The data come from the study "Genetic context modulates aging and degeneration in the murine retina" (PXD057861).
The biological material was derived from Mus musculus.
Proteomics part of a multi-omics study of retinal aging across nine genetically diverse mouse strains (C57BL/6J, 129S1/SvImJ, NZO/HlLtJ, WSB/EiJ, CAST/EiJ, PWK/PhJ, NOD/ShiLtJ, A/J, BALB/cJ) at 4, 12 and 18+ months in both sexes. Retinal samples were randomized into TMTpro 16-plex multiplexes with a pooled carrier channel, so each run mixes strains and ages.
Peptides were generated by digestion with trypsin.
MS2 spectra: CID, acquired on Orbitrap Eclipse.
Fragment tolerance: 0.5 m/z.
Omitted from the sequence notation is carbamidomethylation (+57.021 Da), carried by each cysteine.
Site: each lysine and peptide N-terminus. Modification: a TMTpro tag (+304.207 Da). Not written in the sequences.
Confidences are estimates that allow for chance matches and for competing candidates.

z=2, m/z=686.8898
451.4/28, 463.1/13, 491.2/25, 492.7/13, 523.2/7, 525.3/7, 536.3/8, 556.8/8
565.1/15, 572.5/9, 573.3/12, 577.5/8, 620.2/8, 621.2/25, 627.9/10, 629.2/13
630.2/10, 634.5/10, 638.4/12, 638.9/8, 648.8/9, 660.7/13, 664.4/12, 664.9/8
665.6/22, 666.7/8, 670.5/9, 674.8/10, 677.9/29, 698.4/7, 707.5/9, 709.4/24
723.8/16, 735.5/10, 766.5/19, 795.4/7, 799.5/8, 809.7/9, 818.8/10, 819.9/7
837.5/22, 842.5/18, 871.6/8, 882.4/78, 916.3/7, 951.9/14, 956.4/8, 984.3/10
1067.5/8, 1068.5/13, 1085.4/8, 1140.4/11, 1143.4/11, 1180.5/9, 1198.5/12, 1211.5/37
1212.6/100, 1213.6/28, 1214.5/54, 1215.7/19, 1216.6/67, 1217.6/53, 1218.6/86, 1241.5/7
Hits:
1. WFAGAFTLR - 99%
Molecular formula: C61[13C]7H98N14[15N]2O14 | Matched intensity: 25% | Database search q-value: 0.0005 | From protein: Gamma-tubulin complex component 2 (Tubgcp2, Q921G8) | Position in protein: 675-683 | Taxon: Mus musculus | Residues whose order the peaks leave open: F6-T7
Interpreted peaks: y4 (536.3) | y6 (664.4) | y7 (735.5) | y8 (882.4) | b1 (491.2) | b2 (638.4) | b3 (709.4) | b4 (766.5) | b5 (837.5) | b7 (1085.4) | b8 (1198.5) | b2-H2O (620.2) | b7-H2O (1067.5) | b8-H2O (1180.5) | a6 (956.4) | precursor-H2O(2+) (677.9)